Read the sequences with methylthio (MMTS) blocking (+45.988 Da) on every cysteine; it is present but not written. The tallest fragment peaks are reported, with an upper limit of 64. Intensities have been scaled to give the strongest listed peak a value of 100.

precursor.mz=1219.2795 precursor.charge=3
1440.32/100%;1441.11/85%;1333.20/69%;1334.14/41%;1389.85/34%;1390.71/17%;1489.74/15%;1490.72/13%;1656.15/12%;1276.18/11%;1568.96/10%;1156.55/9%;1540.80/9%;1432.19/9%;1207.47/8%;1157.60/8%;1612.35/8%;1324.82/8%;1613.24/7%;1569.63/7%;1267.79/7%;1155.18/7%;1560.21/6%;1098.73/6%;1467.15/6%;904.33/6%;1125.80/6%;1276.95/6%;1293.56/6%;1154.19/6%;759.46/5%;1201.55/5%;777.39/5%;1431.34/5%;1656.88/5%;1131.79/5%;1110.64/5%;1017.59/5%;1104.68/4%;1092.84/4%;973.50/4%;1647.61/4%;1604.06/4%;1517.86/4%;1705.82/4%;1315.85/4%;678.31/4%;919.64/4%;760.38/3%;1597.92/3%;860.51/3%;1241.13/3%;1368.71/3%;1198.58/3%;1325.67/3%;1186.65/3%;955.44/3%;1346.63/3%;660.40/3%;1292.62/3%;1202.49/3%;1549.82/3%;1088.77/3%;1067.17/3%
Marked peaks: 1440.32 is y27(2+), 1333.20 is y25(2+), 1389.85 is y26(2+), 1489.74 is y28(2+), 1656.15 is y32(2+), 1276.18 is y24(2+), 1568.96 is y30(2+), 1156.55 is y11, 1612.35 is y31(2+), 1293.56 is y12, 1154.19 is y22(2+), 759.46 is b8-H2O, 777.39 is b8, 1110.64 is y21(2+), 678.31 is b7, 860.51 is b9-H2O, 1346.63 is y13-H2O, 660.40 is b7-H2O, 1067.17 is y20(2+)
Call: VFVSSGTVTINEDSSVQVLAEEAHPVENLDLSAAK
Conf.: 90%
Modifications: none | Theoretical neutral mass: 3654.8265 Da | Intensity explained: 46% | Backbone bonds with an ion: 13 of 34 | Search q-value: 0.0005 | Protein match: F-ATPase delta subunit (BEMITA_LOCUS11406, A0A9P0AJM8) | Location: 91-125 | Organism: Bemisia tabaci | Neutral mass: 3654.817 Da | Residues whose order the peaks leave open: V1-V3, G6-T7, E12-D13, V16-A23, P25-K35

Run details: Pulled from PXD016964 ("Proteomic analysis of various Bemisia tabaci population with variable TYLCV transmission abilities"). In terms of species, the sample is from Bemisia tabaci. The sample: material: whole adult insects; medium: cotton seedlings. Digestion: trypsin. The measurements were made on LTQ Orbitrap Velos. The fragment scans are low resolution (about ±0.5 m/z).